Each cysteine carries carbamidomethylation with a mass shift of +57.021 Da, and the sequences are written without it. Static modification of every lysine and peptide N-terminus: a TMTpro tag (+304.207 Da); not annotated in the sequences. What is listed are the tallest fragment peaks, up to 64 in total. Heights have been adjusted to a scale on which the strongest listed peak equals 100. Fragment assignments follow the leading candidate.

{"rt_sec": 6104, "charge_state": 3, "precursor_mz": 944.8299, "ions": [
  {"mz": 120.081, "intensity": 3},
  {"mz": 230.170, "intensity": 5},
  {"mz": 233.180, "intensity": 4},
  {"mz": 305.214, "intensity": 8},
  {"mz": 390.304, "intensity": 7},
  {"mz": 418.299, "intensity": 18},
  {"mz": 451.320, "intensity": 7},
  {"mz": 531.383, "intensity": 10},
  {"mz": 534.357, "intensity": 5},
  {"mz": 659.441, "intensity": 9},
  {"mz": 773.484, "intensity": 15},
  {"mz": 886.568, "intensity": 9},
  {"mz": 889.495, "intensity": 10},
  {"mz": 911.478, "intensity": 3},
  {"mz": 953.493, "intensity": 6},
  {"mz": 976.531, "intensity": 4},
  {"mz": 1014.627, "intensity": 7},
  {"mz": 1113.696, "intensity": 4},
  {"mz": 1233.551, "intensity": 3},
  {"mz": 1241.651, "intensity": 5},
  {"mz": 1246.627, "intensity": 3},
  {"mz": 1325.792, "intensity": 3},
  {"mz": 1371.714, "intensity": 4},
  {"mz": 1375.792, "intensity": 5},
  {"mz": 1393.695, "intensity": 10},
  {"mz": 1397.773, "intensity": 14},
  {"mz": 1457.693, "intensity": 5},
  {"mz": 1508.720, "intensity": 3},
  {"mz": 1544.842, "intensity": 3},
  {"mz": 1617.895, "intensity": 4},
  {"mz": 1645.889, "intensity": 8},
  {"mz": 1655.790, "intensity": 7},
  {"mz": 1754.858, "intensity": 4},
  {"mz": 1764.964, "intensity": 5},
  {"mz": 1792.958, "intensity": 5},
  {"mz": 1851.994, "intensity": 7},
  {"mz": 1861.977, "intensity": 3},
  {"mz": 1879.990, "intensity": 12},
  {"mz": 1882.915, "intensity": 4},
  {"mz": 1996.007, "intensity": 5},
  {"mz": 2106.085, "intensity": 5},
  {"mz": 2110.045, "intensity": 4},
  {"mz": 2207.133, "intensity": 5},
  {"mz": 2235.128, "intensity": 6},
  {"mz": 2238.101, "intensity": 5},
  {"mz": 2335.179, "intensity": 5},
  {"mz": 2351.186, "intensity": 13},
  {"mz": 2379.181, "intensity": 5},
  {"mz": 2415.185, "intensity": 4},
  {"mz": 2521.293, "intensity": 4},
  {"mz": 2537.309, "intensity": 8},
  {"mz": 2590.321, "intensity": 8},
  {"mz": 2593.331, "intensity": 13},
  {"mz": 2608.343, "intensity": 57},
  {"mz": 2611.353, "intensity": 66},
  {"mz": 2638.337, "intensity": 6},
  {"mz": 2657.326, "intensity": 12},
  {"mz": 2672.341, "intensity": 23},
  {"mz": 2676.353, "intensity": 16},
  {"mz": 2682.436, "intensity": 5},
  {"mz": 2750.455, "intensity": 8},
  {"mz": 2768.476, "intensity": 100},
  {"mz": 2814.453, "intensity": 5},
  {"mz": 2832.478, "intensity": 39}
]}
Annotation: {"F immonium": 120.081, "whole tag": 305.214, "a1": 390.304, "b1": 418.299, "y1": 451.320, "b2": 531.383, "y2-CH4SO": 534.357, "b3": 659.441, "b4": 773.484, "b5": 886.568, "y5-CH4SO": 889.495, "y5": 953.493, "y6-CH4SO": 976.531, "b6": 1014.627, "b7": 1113.696, "y9-CH4SO": 1371.714, "b9": 1397.773, "y10-CH4SO": 1508.720, "b10": 1544.842, "a11": 1617.895, "b11": 1645.889, "y11-CH4SO": 1655.790, "y12-CH4SO": 1754.858, "a12": 1764.964, "b12": 1792.958, "a13": 1851.994, "b13-H2O": 1861.977, "b13": 1879.990, "y13-CH4SO": 1882.915, "y14-CH4SO": 1996.007, "b15": 2106.085, "y15-CH4SO": 2110.045, "a16": 2207.133, "b16": 2235.128, "y16-CH4SO": 2238.101, "y17-CH4SO": 2351.186, "y17": 2415.185, "precursor": 2832.478}
Proposed peptides:
1. ILQNIQVFDFTFSPEEM[Oxidation]K + a sodium ion in place of a proton (+21.982 Da) (site open) (confidence 0.90)
Source protein: Aldo-keto reductase family 1 member A1 (Akr1a1, P51635); Protein positions: 270-287; Species: Rattus norvegicus

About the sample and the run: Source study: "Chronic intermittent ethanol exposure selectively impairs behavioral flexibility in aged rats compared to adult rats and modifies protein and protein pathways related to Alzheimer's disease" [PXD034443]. The sample under study is from Rattus norvegicus. Sample details: material: hippocampus; time: aged (70 weeks old at start); tmt mix: ethanol gavage and water gavage rats; fraction: 13. Enzyme used for proteolysis: trypsin. The mass spectrometer was Q Exactive HF.